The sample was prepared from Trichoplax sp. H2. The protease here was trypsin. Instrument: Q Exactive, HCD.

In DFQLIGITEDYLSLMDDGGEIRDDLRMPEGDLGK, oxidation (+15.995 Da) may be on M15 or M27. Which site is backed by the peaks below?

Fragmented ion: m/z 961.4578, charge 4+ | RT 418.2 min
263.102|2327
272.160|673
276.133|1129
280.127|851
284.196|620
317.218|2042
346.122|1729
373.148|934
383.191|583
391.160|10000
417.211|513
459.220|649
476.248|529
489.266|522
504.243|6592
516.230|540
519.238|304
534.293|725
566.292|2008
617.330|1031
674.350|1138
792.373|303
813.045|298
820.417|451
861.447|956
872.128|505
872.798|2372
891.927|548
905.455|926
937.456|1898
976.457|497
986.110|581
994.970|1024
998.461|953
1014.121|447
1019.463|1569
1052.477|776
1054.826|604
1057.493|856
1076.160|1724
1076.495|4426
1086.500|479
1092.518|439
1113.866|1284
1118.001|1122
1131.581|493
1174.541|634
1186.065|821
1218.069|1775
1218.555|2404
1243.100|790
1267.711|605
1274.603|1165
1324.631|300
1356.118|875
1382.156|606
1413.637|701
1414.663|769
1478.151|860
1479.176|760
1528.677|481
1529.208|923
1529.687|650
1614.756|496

The evidence from y10^2 at 566.292, y17^2 at 937.456 and y18^2 at 994.970 fits M27 and not M15. M27 is the site: DFQLIGITEDYLSLMDDGGEIRDDLRM(ox)PEGDLGK.

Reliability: 0.99
Ions assigned:
317.218	y3
489.266	y5
1131.581	y10
566.292	y10^2
937.456	y17^2
994.970	y18^2
1052.477	y19^2
1118.001	y20^2
1174.541	y21^2
1218.069	y22^2
1274.603	y23^2
1356.118	y24^2
1413.637	y25^2
1478.151	y26^2
1528.677	y27^2
1019.463	y27^3
1076.160	y29^3
1113.866	y30^3
263.102	b2
391.160	b3
504.243	b4
617.330	b5
674.350	b6
534.293	y10-64^2
905.455	y17-64^2
1186.065	y22-64^2
373.148	b3-18
476.248	a4
272.160	internal GIT
276.133	internal FQ
284.196	internal LIG
346.122	internal TED
1076.495	y29^3 M+1